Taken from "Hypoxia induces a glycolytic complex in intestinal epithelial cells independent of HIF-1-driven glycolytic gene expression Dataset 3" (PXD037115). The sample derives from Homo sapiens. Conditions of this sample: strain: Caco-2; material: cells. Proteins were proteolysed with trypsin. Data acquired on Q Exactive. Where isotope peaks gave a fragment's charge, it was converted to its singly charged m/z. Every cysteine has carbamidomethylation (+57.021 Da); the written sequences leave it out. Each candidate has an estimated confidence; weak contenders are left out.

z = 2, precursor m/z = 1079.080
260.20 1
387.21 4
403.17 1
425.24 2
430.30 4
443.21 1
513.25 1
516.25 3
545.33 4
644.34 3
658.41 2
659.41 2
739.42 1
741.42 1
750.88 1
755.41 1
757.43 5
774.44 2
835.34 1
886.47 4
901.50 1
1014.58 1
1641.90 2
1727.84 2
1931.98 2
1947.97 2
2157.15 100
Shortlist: {"LLCEKLEEQLQDLDVALK": "99%"}
Modified residues: only the fixed ones; Molecular formula: C94H161N23O32S; Calculated monoisotopic mass: 2156.1399 Da; Intensity explained: 89%; Cleavages seen: 11 of 17; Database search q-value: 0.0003; From protein: Remodeling and spacing factor 1 (RSF1, Q96T23); Position in protein: 942-959
Annotation: 260.20 [y2], 387.21 [b3], 430.30 [y4], 443.21 [internal-DLDV], 516.25 [b4], 545.33 [y5], 644.34 [b5], 658.41 [y6], 739.42 [b6-H2O], 757.43 [b6], 886.47 [b7], 901.50 [y8], 1014.58 [y9], 1641.90 [y14], 1727.84 [b14], 2157.15 [precursor]